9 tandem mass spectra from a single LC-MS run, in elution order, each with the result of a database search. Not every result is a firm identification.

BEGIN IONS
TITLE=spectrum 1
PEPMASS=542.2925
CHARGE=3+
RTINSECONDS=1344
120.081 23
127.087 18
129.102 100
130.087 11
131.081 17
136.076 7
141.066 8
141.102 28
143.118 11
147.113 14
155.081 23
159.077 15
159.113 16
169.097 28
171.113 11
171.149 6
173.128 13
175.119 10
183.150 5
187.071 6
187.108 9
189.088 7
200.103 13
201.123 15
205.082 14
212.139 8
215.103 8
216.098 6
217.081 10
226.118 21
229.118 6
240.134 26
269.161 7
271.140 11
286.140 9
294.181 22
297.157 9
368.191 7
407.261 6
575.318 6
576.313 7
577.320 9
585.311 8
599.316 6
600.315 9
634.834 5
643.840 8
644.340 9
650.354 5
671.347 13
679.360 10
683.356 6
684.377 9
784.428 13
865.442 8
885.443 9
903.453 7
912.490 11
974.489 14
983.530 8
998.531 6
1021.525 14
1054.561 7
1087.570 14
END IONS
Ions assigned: 120.081 (F immonium), 129.102 (y1-18), 130.087 (y1-17), 131.081 (a2), 141.066 (b2-18), 147.113 (y1), 159.077 (b2), 240.134 (b3-18), 271.140 (internal GVN), 294.181 (y2), 407.261 (y3), 575.318 (y10^2), 650.354 (y5), 683.356 (y12^2), 865.442 (y7), 1021.525 (y9)
ID: GTVSEKGVNTNEIFK at M+2 [good]

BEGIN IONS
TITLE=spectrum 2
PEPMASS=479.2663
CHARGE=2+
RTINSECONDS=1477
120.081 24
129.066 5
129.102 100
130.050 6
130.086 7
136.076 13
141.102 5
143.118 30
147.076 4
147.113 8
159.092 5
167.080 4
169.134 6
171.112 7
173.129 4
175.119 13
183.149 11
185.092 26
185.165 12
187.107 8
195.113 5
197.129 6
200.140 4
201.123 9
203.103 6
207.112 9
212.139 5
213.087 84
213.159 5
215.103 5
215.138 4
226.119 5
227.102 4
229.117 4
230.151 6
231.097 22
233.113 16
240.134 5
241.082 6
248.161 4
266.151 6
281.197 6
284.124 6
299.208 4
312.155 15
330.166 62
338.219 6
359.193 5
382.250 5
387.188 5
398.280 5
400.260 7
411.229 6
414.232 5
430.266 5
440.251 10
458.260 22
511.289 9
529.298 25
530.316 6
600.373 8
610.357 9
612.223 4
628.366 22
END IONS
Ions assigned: 143.118 (a2), 171.112 (b2), 215.103 (y2-18), 233.113 (y2), 281.197 (b3-18), 299.208 (b3), 312.155 (y3-18), 330.166 (y3), 359.193 (internal KTE), 458.260 (internal KTEV), 511.289 (b5-18), 529.298 (b5), 600.373 (a6), 610.357 (b6-18), 628.366 (b6)
ID: GIKTEVPDV [firm]

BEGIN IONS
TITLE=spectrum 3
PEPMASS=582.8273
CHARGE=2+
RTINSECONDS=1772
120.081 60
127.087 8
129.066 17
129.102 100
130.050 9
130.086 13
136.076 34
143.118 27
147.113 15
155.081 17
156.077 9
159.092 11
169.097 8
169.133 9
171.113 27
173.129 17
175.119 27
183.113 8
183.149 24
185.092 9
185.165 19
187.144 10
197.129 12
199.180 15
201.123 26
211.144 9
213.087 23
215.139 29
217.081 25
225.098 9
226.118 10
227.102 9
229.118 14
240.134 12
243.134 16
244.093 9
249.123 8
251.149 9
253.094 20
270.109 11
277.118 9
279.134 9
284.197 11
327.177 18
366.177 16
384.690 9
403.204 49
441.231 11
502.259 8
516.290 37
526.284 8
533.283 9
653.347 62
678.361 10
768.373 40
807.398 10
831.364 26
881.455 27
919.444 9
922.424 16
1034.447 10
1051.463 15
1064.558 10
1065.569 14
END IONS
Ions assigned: 143.118 (a2), 171.113 (b2), 175.119 (y1), 284.197 (b3), 327.177 (y6^2), 366.177 (internal LDH), 384.690 (y7^2), 403.204 (y4), 441.231 (y8^2), 516.290 (y5), 526.284 (y10^2), 653.347 (y6), 768.373 (y7), 881.455 (y8)
ID: IGILDHLGNGR [firm]

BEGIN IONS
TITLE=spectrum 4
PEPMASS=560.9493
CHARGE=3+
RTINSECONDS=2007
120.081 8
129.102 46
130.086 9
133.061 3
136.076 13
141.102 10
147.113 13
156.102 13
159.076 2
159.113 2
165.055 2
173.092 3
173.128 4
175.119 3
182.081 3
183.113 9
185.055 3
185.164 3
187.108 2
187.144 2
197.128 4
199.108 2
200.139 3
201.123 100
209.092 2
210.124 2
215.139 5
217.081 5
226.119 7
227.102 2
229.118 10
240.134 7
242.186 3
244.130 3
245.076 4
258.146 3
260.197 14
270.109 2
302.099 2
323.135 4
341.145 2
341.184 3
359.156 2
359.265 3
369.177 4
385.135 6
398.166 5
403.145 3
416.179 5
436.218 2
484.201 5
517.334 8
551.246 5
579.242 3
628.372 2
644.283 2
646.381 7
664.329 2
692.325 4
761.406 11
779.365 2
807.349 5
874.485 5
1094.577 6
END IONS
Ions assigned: 129.102 (y1-18), 130.086 (y1-17), 136.076 (Y immonium), 147.113 (y1), 159.076 (internal GT), 201.123 (a2), 217.081 (internal DE-28), 229.118 (b2), 240.134 (internal GTV-18), 242.186 (y2-18), 244.130 (internal DK), 245.076 (internal DE), 258.146 (internal GTV), 260.197 (y2), 302.099 (internal DEG), 359.156 (internal DDK), 359.265 (y3), 403.145 (internal DEGT), 416.179 (internal DDKG), 517.334 (y5), 628.372 (y6-18), 644.283 (b6), 646.381 (y6), 761.406 (y7), 807.349 (b7), 874.485 (y8), 1094.577 (y10)
ID: DIDDKGYLDEGTVIK [firm]

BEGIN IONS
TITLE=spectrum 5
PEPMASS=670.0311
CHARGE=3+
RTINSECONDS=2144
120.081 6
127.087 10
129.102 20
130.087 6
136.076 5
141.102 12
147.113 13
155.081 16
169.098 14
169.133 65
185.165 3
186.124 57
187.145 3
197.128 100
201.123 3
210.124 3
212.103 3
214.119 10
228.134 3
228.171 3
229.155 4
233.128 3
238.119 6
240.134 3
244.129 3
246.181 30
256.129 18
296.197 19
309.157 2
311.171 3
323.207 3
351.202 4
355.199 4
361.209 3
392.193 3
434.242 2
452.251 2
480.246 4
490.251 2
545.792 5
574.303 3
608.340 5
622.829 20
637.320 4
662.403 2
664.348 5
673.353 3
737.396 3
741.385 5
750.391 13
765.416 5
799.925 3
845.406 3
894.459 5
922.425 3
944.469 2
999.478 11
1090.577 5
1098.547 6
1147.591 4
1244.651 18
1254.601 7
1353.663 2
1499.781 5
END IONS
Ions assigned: 120.081 (F immonium), 129.102 (y1-18), 130.087 (y1-17), 147.113 (y1), 186.124 (a2), 214.119 (b2), 228.171 (y2-18), 229.155 (y2-17), 238.119 (internal PGT-18), 246.181 (y2), 256.129 (internal PGT), 296.197 (internal VPV), 311.171 (b3), 351.202 (internal PGPV), 355.199 (internal VPGT), 361.209 (y3), 480.246 (internal PGPVE), 490.251 (y4), 545.792 (y9^2), 574.303 (y10^2), 608.340 (internal PGPVEK), 622.829 (y11^2), 637.320 (y5), 664.348 (prec-17^3), 673.353 (y12^2), 741.385 (y14-18^2), 750.391 (y14^2), 765.416 (y6), 799.925 (y15^2), 894.459 (y7), 1090.577 (y9), 1147.591 (y10), 1244.651 (y11), 1499.781 (y14)
ID: NVPVVPGTPGPVEKFEDVK [firm]

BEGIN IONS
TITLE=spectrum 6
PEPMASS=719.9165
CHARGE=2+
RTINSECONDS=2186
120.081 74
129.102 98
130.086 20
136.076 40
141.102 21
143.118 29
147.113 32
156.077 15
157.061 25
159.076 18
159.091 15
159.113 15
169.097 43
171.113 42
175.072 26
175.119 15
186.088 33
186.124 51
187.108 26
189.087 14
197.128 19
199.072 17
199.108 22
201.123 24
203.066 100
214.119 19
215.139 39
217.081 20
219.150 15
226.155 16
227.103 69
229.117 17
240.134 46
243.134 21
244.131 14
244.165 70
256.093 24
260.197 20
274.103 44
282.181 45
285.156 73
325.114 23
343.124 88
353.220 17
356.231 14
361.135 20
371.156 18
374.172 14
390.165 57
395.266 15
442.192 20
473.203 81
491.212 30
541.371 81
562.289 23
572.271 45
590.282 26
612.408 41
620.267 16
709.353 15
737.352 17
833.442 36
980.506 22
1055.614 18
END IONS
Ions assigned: 129.102 (y1-18), 130.086 (y1-17), 143.118 (a2), 147.113 (y1), 171.113 (b2), 260.197 (y2), 285.156 (b3), 541.371 (y5), 612.408 (y6), 1055.614 (y10)
ID: VANVNDTIAPALIK [firm]

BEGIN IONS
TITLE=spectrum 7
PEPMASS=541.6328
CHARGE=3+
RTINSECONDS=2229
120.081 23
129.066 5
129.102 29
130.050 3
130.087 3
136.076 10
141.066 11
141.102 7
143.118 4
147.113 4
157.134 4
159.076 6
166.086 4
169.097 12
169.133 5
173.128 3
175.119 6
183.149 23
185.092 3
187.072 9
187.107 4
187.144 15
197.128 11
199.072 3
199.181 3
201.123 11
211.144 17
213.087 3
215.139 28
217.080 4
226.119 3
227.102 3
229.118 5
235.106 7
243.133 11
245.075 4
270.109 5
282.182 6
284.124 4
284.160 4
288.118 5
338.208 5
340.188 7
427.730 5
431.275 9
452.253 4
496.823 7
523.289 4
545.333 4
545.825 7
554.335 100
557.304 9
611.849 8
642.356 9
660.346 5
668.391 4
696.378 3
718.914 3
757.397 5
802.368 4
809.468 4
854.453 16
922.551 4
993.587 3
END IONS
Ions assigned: 120.081 (F immonium), 129.102 (y1-18), 130.087 (y1-17), 147.113 (y1), 215.139 (a2), 243.133 (b2), 282.182 (internal LAP), 338.208 (b3-18), 340.188 (internal PLE), 427.730 (y8^2), 452.253 (y4), 523.289 (y5), 660.346 (y6), 757.397 (y7), 854.453 (y8)
ID: EILAPLEPPHAFGTK at M+3 [good]

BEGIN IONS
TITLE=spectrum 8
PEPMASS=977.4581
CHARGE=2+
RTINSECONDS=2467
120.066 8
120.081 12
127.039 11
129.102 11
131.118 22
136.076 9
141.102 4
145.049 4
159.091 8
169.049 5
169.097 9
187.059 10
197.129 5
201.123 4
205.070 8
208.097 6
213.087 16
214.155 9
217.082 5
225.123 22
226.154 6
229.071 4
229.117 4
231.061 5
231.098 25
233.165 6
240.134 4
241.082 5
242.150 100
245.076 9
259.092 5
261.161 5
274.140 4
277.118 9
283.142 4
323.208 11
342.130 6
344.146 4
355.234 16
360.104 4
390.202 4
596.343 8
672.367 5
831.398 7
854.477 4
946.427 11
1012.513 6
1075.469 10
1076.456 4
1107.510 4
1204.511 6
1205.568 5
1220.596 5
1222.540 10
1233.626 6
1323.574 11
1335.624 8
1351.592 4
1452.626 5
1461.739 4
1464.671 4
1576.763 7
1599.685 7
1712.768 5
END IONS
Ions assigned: 120.066 (y1), 120.081 (F immonium), 136.076 (Y immonium), 201.123 (internal LD-28), 214.155 (a2), 217.082 (internal DE-28), 225.123 (b2-17), 229.117 (internal LD), 231.061 (internal DD), 231.098 (y2-18), 233.165 (internal IF-28), 241.082 (internal EE-18), 242.150 (b2), 245.076 (internal DE), 259.092 (internal EE), 261.161 (internal IF), 277.118 (internal FE), 344.146 (internal LDD), 355.234 (b3), 360.104 (internal DDE), 390.202 (internal IFE), 1233.626 (b10), 1323.574 (y11), 1452.626 (y12), 1461.739 (b12), 1576.763 (b13), 1599.685 (y13), 1712.768 (y14)
ID: IQIFEGPRYELDDEET [firm]

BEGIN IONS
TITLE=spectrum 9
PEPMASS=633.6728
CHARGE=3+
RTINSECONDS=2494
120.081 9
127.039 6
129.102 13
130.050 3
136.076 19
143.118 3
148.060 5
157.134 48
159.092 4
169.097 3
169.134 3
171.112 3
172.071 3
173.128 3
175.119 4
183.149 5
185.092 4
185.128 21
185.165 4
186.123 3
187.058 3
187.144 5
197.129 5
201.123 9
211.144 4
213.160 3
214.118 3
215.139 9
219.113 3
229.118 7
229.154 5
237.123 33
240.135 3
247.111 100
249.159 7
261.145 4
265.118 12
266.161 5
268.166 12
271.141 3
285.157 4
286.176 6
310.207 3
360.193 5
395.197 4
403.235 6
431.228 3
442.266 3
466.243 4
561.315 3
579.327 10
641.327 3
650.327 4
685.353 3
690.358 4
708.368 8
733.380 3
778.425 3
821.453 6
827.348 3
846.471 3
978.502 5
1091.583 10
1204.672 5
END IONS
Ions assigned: 136.076 (Y immonium), 143.118 (internal LG-28), 157.134 (a2), 171.112 (internal LG), 172.071 (internal GN), 183.149 (internal IP-28), 185.128 (b2), 185.165 (internal VL-28), 186.123 (internal NV-28), 187.144 (internal LT-28), 197.129 (internal LT-18), 211.144 (internal IP), 213.160 (internal VL), 214.118 (internal NV), 215.139 (internal LT), 237.123 (internal TY-28), 247.111 (y2), 265.118 (internal TY), 266.161 (internal HK), 268.166 (b3-18), 271.141 (internal GNV), 285.157 (internal LGN), 286.176 (b3), 360.193 (y3), 431.228 (y4), 442.266 (internal KEAI), 733.380 (b7)
ID: ALTYLGNVLEHKEAIPM [fair]

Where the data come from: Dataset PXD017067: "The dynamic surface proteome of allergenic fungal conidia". Experimental condition: organism: Alternaria alternata; material: resting conidia. The enzyme used for digestion was trypsin. Mass spectrometer used: Q Exactive.